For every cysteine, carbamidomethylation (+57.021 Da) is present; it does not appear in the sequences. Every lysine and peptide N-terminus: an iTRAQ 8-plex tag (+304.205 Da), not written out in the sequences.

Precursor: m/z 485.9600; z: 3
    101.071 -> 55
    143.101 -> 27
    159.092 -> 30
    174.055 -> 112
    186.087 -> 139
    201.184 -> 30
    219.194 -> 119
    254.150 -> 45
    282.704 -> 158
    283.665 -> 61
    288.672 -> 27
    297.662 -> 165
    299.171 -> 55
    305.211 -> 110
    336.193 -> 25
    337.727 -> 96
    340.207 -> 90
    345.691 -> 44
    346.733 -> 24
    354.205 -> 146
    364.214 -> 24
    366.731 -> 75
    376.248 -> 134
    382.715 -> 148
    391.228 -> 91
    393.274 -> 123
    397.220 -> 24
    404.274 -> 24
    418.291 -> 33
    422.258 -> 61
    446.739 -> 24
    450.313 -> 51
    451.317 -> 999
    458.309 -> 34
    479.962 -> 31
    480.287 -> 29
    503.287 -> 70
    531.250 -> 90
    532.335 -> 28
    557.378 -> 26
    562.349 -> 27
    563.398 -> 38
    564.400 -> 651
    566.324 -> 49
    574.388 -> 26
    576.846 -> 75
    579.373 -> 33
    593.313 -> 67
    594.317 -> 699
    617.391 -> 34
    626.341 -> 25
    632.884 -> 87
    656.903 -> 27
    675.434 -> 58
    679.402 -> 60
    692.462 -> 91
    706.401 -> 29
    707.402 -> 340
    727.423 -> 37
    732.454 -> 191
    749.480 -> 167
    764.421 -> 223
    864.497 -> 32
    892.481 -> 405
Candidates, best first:
  MIGTGQLK (confidence 0.80)
Neutral mass: 1454.858 Da
Marked peaks:
Q immonium	101.071
int(GQ)	186.087
y2(2+)	282.704
int(GQL)	299.171
cleaved tag	305.211
y3(2+)	346.733
y4-NH3(2+)	366.731
y1	451.317
parent-H2O(3+)	479.962
parent-NH3(3+)	480.287
y2	564.400
y3-NH3	675.434
y3	692.462
b4	707.402
y4-NH3	732.454
y4	749.480
b5	764.421
b6	892.481

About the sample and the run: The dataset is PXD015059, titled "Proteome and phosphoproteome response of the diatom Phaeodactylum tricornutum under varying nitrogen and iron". The sample was taken from Phaeodactylum tricornutum. Conditions of this sample: material: cells. The protein sample was treated with trypsin for digestion. Recorded on LTQ Orbitrap Velos.